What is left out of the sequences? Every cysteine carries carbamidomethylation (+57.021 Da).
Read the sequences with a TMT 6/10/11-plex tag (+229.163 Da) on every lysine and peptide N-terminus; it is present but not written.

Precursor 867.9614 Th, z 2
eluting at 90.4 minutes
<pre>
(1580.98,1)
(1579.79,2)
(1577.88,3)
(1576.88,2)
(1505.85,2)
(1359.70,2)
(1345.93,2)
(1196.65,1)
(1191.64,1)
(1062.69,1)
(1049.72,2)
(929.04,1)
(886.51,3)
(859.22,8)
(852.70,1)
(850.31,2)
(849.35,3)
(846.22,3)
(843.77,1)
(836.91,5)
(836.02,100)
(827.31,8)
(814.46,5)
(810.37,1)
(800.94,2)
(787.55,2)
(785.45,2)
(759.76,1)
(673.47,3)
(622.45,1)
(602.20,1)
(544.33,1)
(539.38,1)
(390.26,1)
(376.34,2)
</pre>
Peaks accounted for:
mz,ion
859.22,parent-H2O++
673.47,b(4)+
886.51,b(6)+
849.35,y(4)+
787.55,b(5)+
376.34,y(1)+
1359.70,b(9)+
1196.65,b(8)+
539.38,y(2)+
Top hit: NSLENVYM(ox)YK [0.90]
Molecular formula: C72[13C]8H125N15[15N]2O23S; Precursor error: +1.1 ppm; Explained intensity: 14%; Bonds covered: 5 of 9; Source protein: BCLAF1 and THRAP3 family member 3 (BCLAF3, A2AJT9); Location: 85-94; Organism: Homo sapiens; Observed mass: 1733.908 Da

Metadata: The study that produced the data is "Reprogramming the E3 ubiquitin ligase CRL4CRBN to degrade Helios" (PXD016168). In terms of species, the sample is from Homo sapiens. Recorded for this sample: run type: fraction series; strain: Jurkat; material: cells; health: T-cell acute lymphoblastic leukemia cell line; time: 4 hours; tmt channels: vehicle (DMSO) x3, ALV1 1 µM, ALV2 1 µM; fraction: 17. Peptides were produced with trypsin as the protease. Peptides were fragmented with CID and the spectra were recorded on Orbitrap Fusion Lumos. Fragment m/z values are accurate only to about 0.5.